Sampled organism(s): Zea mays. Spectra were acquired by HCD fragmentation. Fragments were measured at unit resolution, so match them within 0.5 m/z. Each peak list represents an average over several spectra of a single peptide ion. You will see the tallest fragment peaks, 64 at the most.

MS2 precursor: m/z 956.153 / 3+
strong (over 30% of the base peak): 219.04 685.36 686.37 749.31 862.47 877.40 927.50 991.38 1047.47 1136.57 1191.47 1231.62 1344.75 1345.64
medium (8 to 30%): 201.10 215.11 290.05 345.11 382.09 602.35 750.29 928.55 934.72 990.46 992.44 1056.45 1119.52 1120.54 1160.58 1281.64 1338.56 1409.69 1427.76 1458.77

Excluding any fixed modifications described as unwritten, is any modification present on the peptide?
Modified: yes (oxidation on M17 and oxidation on M25).

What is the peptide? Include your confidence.
GETHQGPAVLGIALIAM[+15.9949]AEELGAEM[+15.9949]AVR
Confidence: high

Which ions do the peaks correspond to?
345.11 is y3, 749.31 is y7, 750.29 is y7 isotope, 862.47 is y8, 877.40 is b9, 990.46 is b10, 991.38 is y9, 992.44 is y9 isotope, 1047.47 is b11, 1120.54 is y10, 1160.58 is b12, 1191.47 is y11, 1231.62 is b13, 1281.64 is y25-NH3 2+ or y25-H2O 2+, 1338.56 is y12, 1344.75 is b14, 1409.69 is y13

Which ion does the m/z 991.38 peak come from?
m/z 991.38: y9, the last 9 residues (ELGAEMAVR), charge 1+.

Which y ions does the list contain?
y3, y7, y8, y9, y10, y11, y12 and y13.

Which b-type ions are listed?
b9, b10, b11, b12, b13 and b14.